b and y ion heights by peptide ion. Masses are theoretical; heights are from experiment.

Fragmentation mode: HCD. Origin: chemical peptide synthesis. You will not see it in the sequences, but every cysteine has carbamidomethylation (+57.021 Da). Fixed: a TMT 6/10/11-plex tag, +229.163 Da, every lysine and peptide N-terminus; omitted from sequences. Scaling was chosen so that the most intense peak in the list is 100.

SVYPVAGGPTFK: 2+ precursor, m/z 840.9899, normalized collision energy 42
  (317.202, 100) = b1
  (376.276, 29) = y1
  (416.271, 71) = b2
  (523.344, 13) = y2
  (579.334, 35) = b3
  (624.392, 2) = y3
  (676.387, 4) = b4
  (721.445, 10) = y4
  (775.455, 5) = b5
  (778.466, 7) = y5
  (835.488, 11) = y6
  (846.492, 3) = b6
  (903.514, 2) = b7
  (906.525, 10) = y7
  (960.535, 2) = b8
  (1005.593, 2) = y8
  (1102.646, 8) = y9

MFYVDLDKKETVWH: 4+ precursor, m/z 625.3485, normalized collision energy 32
  (156.077, 100) = y1
  (342.156, 18) = y2
  (361.211, 3) = b1
  (441.224, 1) = y3
  (462.615, 11) = y7(3+)
  (508.279, 7) = b2
  (538.652, 25) = y9(3+)
  (542.272, 1) = y4
  (576.994, 2) = y10(3+)
  (610.026, 3) = b9(3+)
  (653.041, 5) = b10(3+)
  (671.342, 8) = b3
  (686.723, 24) = b11(3+)
  (693.419, 1) = y7(2+)
  (719.746, 76) = b12(3+)
  (750.932, 2) = y8(2+)
  (770.411, 3) = b4
  (781.772, 77) = b13(3+)
  (807.474, 2) = y9(2+)
  (864.988, 4) = y10(2+)
  (885.438, 14) = b5
  (1113.549, 4) = b7

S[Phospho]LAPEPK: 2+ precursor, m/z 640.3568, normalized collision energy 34
  (350.216, 5) = y4(2+)
  (376.276, 7) = y1
  (397.169, 21) = b1
  (473.328, 100) = y2
  (510.253, 5) = b2
  (581.290, 25) = b3
  (602.371, 3) = y3
  (699.424, 42) = y4
  (770.461, 9) = y5
  (807.385, 5) = b5
  (883.545, 5) = y6

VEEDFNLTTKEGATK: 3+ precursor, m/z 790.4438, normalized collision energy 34
  (329.239, 84) = b1
  (376.276, 63) = y1
  (458.281, 48) = b2
  (477.323, 35) = y2
  (546.345, 36) = y6(2+)
  (548.361, 17) = y3
  (587.324, 27) = b3
  (596.869, 39) = y7(2+)
  (605.382, 83) = y4
  (647.393, 38) = y8(2+)
  (702.351, 100) = b4
  (703.935, 20) = y9(2+)
  (734.425, 42) = y5
  (760.956, 17) = y10(2+)
  (818.453, 31) = b10(2+)
  (834.490, 76) = y11(2+)
  (849.419, 17) = b5
  (882.975, 38) = b11(2+)
  (892.004, 18) = y12(2+)
  (911.485, 10) = b12(2+)
  (947.004, 13) = b13(2+)
  (956.525, 22) = y13(2+)
  (963.462, 24) = b6
  (997.528, 9) = b14(2+)
  (1021.046, 34) = y14(2+)
  (1076.546, 15) = b7
  (1091.682, 9) = y6
  (1177.594, 7) = b8
  (1192.730, 8) = y7
  (1278.641, 4) = b9
  (1293.778, 7) = y8